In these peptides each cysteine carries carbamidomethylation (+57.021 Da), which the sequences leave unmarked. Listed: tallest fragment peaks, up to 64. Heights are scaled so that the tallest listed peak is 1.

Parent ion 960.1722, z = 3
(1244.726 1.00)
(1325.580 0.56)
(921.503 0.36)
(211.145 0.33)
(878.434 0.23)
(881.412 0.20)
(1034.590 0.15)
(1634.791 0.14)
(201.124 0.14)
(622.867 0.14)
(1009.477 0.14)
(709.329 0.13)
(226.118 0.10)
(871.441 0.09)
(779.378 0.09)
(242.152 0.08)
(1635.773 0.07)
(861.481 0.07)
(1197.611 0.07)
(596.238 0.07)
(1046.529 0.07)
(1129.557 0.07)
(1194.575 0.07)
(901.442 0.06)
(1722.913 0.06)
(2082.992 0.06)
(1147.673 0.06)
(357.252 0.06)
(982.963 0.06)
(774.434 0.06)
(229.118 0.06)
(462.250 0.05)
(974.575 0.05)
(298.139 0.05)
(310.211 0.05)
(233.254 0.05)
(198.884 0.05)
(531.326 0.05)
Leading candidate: DISVLQCHGEADPLVPLIFGQLTVEK, probability 0.90
Calculated monoisotopic mass: 2877.4946 Da | Matched intensity: 61% | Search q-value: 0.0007 | Protein match: Acyl-protein thioesterase 1 (lypla1, Q568J5) | Species: Danio rerio | Order not shown by the fragments: D1-I2, S3-D12, P13-V15, G20-K26
Assigned peaks: 774.434: y7, 921.503: y8, 1034.590: y9, 1147.673: y10, 1244.726: y11, 622.867: y11 2+, 229.118: b2, 1325.580: b12, 1634.791: b15, 298.139: b3-H2O, 201.124: a2, 211.145: PL internal, 242.152: LQ internal, 310.211: PLV internal

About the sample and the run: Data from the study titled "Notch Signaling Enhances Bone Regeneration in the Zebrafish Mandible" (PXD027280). In terms of species, the sample is from Danio rerio. Sample conditions: material: regenerating mandible tissue. Proteolysis was carried out with trypsin. Instrument of acquisition: Q Exactive HF. Fragment peaks have been charge-reduced to 1+ wherever their charge could be determined.